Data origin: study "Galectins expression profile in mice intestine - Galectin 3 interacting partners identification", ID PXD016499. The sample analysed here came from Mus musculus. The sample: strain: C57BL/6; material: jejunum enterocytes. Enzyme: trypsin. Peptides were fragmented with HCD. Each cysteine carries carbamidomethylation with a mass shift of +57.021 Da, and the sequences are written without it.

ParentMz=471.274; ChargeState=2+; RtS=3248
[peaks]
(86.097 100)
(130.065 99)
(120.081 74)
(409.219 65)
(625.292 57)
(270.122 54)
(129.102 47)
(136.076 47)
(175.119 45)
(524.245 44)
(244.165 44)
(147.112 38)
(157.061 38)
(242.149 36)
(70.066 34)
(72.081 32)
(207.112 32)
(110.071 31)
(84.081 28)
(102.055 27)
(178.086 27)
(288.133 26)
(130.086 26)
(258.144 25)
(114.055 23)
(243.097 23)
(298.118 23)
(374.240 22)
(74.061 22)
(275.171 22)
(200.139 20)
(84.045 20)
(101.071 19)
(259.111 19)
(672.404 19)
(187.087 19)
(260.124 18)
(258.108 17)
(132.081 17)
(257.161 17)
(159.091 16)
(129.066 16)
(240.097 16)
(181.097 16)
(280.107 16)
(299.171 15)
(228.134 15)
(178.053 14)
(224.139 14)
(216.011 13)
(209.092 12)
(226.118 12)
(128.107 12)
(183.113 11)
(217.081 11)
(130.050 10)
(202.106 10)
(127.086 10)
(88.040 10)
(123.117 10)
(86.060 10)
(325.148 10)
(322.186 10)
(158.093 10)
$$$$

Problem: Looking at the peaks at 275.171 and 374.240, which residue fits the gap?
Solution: Difference 99.069, in line with valine (V) (residue mass 99.068).

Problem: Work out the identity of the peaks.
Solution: y1 = 147.112, y2 = 275.171, y3 = 374.240, y4++ = 244.165, y6 = 672.404, b1 = 157.061, y1-H2O = 129.102, y1-NH3 = 130.086, y2-H2O = 257.161, y2-NH3 = 258.144, a1 = 129.066, a2 = 242.149, int(LNA) = 299.171, immonium V = 72.081, immonium Q-NH3 = 84.045, immonium K-NH3 = 84.081, immonium L/I = 86.097, immonium Q = 101.071

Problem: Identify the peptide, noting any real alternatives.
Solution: [+42.0106]-NLNAIVQK
Confidence in the match: probable, 90%
Alternative assignments: none in contention

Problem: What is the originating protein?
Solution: Coronin-1A (Coro1a, O89053), residues 439 to 446.

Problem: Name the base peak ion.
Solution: Ion immonium L/I is the peak at m/z 86.097: the immonium ion of leucine or isoleucine.

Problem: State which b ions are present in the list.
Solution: b1.

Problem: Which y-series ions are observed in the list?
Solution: y1, y2, y3, y4 and y6.